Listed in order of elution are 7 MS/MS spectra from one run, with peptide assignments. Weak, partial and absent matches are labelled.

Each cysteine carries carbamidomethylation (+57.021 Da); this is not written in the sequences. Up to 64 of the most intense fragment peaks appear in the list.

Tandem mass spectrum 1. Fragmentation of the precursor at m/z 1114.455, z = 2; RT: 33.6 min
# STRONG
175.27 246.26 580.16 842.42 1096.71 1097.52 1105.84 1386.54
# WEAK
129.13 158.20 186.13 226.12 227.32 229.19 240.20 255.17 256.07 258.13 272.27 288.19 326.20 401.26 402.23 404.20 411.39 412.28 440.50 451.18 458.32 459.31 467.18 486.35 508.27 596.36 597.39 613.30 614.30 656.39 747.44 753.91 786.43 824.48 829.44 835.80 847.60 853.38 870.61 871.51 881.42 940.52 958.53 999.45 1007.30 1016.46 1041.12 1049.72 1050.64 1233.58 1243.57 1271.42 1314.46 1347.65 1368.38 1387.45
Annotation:
158.20  y1-17
175.27  y1
229.19  y2-17
240.20  b2-18
246.26  y2
258.13  b2
580.16  b6
824.48  y8-18
842.42  y8
853.38  a9
881.42  b9
940.52  y9-17
1041.12  y20-18^2+
1105.84  prec-18^2+
1233.58  y11
1243.57  a12
1271.42  b12
1347.65  y12
1368.38  b13-18
1386.54  b13
1387.45  b13 iso1
Assignment: EQAGGDATENFEDVGHSTDAR, carrying a sodium ion in place of a proton (+21.982 Da) at an undetermined site
Match confidence: 40%
Lower-ranked matches: something unlisted 60%
Observed mass: 2226.895 Da

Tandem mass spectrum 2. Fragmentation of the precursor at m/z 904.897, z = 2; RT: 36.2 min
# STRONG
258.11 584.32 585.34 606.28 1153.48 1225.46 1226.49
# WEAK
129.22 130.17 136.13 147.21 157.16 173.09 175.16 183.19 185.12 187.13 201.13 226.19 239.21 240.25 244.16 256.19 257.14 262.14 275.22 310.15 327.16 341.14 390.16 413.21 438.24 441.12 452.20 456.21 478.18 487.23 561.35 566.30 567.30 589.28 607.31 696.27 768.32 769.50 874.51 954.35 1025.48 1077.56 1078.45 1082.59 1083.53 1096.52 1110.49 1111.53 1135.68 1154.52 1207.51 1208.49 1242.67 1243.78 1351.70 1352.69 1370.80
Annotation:
136.13  immonium Y
147.21  y1
173.09  a2
183.19  b2-18
201.13  b2
244.16  a3
257.14  y2-18
258.11  y2-17
275.22  y2
390.16  y3
487.23  y4
566.30  y5-18
584.32  y5
585.34  y5 iso1
1110.49  b11
1111.53  b11 iso1
1207.51  b12-18
1208.49  b12-18 iso1
1225.46  b12
1226.49  b12 iso1
1351.70  y12
1352.69  y12 iso1
Assignment: EAAGEGPALYEDPPDQK and a sodium ion in place of a proton (+21.982 Da), position not fixed by the fragments
Match confidence: 90%
Lower-ranked matches: none close
Protein: DNA repair nuclease/redox regulator APEX1 (APEX1, P27695)
Observed mass: 1807.779 Da

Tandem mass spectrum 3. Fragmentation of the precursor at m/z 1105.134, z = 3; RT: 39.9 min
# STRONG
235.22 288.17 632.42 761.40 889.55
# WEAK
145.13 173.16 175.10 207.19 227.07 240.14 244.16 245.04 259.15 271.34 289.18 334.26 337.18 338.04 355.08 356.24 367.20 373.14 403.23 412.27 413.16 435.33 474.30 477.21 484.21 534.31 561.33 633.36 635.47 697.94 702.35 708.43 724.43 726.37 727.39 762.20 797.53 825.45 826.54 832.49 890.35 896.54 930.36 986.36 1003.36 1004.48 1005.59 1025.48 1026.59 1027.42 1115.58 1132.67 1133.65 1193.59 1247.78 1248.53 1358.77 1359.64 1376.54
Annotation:
145.13  a2
173.16  b2
175.10  y1
288.17  y2
373.14  b4-18
403.23  y3
413.16  b8^2+
474.30  y4
561.33  y5
632.42  y6
633.36  y6 iso1
708.43  b7-18
726.37  b7
761.40  y7
825.45  b8
832.49  y8
889.55  y9
890.35  y9 iso1
896.54  b9
1004.48  y10
1005.59  y10 iso1
1025.48  b10
1026.59  b10 iso1
1115.58  y11-18
1133.65  y11
1193.59  b12
1248.53  y12
1376.54  y13
Assignment: TAMSTPHVAEPAENEQDEQDEN[Deamidated]GAEASADLR
Match confidence: 85%
Lower-ranked matches: something unlisted 15%
Protein: Moesin (MSN, P26038)
Observed mass: 3312.380 Da

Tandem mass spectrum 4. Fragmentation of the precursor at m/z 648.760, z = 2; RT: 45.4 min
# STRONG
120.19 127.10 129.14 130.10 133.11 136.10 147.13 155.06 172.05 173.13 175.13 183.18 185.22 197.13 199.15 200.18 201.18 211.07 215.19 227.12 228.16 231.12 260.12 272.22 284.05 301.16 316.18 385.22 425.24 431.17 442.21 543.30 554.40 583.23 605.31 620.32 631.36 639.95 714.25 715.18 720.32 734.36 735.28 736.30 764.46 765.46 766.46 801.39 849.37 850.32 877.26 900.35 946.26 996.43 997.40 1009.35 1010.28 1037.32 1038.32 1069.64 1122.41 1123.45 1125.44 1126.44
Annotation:
120.19  immonium F
129.14  y1-18
136.10  immonium Y
147.13  y1
155.06  b2-17
172.05  b2
260.12  y2
301.16  b3
425.24  y6^2+
431.17  b4-17
583.23  y4
620.32  y9^2+
639.95  prec-18^2+
714.25  b6
715.18  b6 iso1
720.32  y5
849.37  y6
850.32  y6 iso1
877.26  b7
996.43  y7
1037.32  b8
1038.32  b8 iso1
1125.44  y8
1126.44  y8 iso1
Assignment: GNEFEDYCLK + a sodium ion in place of a proton (+21.982 Da) (site open)
Match confidence: 90%
Lower-ranked matches: none close
Protein: Probable ATP-dependent RNA helicase DDX6 (DDX6, P26196)
Observed mass: 1295.505 Da

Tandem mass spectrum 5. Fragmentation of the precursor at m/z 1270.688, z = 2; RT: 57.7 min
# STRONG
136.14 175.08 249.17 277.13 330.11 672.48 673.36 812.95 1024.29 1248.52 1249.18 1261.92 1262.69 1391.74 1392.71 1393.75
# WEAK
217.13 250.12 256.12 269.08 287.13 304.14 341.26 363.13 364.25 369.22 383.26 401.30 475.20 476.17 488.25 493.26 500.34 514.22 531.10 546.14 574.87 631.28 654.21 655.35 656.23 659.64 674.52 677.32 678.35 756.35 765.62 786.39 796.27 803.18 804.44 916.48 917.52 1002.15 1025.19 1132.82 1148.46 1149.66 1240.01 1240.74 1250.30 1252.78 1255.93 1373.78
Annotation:
175.08  y1
249.17  a2
277.13  b2
287.13  y2-17
304.14  y2
364.25  b3
475.20  b4-18
488.25  y4
493.26  b4
655.35  y6-17
672.48  y6
677.32  b6
786.39  y7-17
916.48  y8
917.52  y8 iso1
1024.29  y18^2+
1148.46  b10
1149.66  b10 iso1
1391.74  y12
Assignment: YISELAITTRPHQIIMPSAIER at M+1
Match confidence: 98%
Lower-ranked matches: none close
Protein: Ubiquitin carboxyl-terminal hydrolase 9X (USP9X, Q93008)
Observed mass: 2539.361 Da (M+1 peak)

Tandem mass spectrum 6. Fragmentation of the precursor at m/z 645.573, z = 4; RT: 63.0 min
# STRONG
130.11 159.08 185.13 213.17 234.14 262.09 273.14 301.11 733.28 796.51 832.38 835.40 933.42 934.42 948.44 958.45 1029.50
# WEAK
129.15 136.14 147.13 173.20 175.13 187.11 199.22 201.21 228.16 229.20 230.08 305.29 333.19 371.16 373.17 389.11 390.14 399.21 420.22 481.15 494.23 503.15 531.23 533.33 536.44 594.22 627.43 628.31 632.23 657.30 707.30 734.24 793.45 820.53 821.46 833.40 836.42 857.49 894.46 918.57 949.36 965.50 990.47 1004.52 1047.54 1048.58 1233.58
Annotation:
130.11  y1-17
147.13  y1
159.08  immonium W
185.13  a2
213.17  b2
234.14  y2
371.16  y3
420.22  b5-18
531.23  y4
632.23  y5
733.28  y6
734.24  y6 iso1
832.38  y7
833.40  y7 iso1
933.42  y8
934.42  b9
965.50  b18-18^2+
1004.52  y9
1029.50  b10-18
1047.54  b10
1233.58  y11
Assignment: IVGAPMHDLLLWNN[Deamidated]ATVTTCHSK
Match confidence: 55%
Lower-ranked matches: IVGAPMHDLLLWN[Deamidated]NATVTTCHSK 40%
The fragments leave the site open.
Protein: C-1-tetrahydrofolate synthase, cytoplasmic (MTHFD1, P11586)
Observed mass: 2578.263 Da

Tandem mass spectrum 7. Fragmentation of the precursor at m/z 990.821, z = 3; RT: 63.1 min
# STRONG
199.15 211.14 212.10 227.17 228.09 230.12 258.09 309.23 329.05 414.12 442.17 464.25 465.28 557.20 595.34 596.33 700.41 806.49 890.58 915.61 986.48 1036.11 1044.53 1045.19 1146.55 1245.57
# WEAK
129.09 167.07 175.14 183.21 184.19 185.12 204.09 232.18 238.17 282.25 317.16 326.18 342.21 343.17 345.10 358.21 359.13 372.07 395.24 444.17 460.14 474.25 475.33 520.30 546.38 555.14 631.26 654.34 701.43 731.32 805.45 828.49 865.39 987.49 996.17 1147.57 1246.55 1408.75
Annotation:
175.14  y1
199.15  a2
227.17  b2
326.18  b3
358.21  y3-17
474.25  y4
596.33  b11^2+
654.34  b6
700.41  y6
701.43  y6 iso1
828.49  y7
890.58  y15^2+
915.61  y8
986.48  y9
987.49  y9 iso1
1036.11  y18-18^2+
1045.19  y18^2+
1146.55  y10
1147.57  y10 iso1
1245.57  y11
1246.55  y11 iso1
1408.75  y12
Assignment: LLVPCALDPPN[Deamidated]PNCYVCASKPEVTVR
Match confidence: 55%
Lower-ranked matches: LLVPCALDPPNPN[Deamidated]CYVCASKPEVTVR 10%; LLVPCALDPPNPNCYVCASKPEVTVR at M+1 10%; something unlisted 25%
Observed mass: 2969.441 Da

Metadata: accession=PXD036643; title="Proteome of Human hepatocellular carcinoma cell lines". The material is from Homo sapiens. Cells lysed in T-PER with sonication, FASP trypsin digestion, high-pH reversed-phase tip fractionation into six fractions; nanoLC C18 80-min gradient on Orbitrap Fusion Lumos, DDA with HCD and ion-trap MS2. The protease here was trypsin. Frag. method: HCD. Fragments were measured at unit resolution, so match them within 0.5 m/z.